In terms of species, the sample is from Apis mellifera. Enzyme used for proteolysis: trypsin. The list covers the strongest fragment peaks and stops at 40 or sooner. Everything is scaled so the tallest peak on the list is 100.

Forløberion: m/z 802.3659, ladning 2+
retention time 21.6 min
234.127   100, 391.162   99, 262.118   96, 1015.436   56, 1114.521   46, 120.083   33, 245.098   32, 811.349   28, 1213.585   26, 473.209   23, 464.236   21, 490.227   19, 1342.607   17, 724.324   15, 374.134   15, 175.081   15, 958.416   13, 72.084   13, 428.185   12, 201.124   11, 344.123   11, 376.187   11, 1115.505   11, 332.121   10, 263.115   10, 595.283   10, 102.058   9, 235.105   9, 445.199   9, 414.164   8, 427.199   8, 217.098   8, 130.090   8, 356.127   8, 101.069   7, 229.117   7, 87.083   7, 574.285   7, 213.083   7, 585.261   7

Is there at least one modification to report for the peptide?
No, none.

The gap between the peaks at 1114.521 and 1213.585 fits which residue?
The peaks are 99.064 apart, matching valine (V) with residue mass 99.068.

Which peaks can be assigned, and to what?
464.236: y4+; 595.283: y5+; 724.324: y6+; 811.349: y7+; 958.416: y8+; 1015.436: y9+; 1114.521: y10+; 1213.585: y11+; 1342.607: y12+; 262.118: b2+; 391.162: b3+; 490.227: b4+; 130.090: y1-NH3+; 245.098: b2-NH3+; 374.134: b3-NH3+; 473.209: b4-NH3+; 234.127: a2+; 201.124: int. EV-CO; 217.098: int. FS-H2O; 229.117: int. EV; 235.105: int. FS; 376.187: int. FEV; 72.084: imm(V); 102.058: imm(E); 120.083: imm(F)

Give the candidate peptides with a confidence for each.
NFEVVGFSEMTESK (confidence 0.99)

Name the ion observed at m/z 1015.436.
At m/z 1015.436 the ion is y9+, which denotes the last 9 residues (GFSEMTESK), charge 1+.